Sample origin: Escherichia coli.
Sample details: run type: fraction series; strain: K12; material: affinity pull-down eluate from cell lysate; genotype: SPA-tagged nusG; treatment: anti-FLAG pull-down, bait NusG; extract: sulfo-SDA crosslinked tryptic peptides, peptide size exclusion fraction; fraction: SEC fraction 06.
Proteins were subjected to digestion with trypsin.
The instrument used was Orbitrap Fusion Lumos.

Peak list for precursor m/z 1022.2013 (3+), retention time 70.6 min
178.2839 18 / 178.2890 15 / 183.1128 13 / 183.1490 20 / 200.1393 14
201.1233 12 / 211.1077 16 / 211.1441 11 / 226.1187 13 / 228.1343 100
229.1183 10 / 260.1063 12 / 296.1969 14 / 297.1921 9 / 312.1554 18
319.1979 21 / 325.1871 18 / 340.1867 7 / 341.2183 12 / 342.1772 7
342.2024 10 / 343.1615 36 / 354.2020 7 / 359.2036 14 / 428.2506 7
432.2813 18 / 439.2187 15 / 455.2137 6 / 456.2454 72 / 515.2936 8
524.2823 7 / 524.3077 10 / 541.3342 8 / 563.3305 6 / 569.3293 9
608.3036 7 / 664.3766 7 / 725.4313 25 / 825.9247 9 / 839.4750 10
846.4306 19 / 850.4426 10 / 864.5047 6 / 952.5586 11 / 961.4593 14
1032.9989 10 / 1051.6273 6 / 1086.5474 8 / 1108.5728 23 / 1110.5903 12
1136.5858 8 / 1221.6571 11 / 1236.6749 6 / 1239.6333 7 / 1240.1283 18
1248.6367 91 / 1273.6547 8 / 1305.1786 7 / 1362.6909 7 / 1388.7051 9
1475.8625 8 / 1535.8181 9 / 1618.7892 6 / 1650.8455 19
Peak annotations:
319.20  y3
432.28  y4
846.43  y8
961.46  y9
1388.71  y14
1086.55  y21(2+)
1248.64  y25(2+)
1305.18  y26(2+)
1362.69  y27(2+)
228.13  b2
341.22  b3
456.25  b4
569.33  b5
201.12  y2-17
1239.63  y25-18(2+)
1240.13  y25-17(2+)
211.11  b2-17
439.22  b4-17
200.14  a2
428.25  a4
541.33  a5
183.15  int(IP-28)
211.14  int(IP)
226.12  int(PGA)
229.12  int(LD)
325.19  int(PGAV)
342.20  int(LDI)
343.16  int(NLD)
524.28  int(PGAVAQ)
First choice: INLDIPGAVAQALREDLGGTVDANNDITAK
Probability correct: 0.90
Modifications: none; Formula: C130H218N38O47; Share of listed intensity explained: 62%; Backbone bonds with an ion: 10 of 29; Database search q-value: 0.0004; Measured neutral mass: 3063.582 Da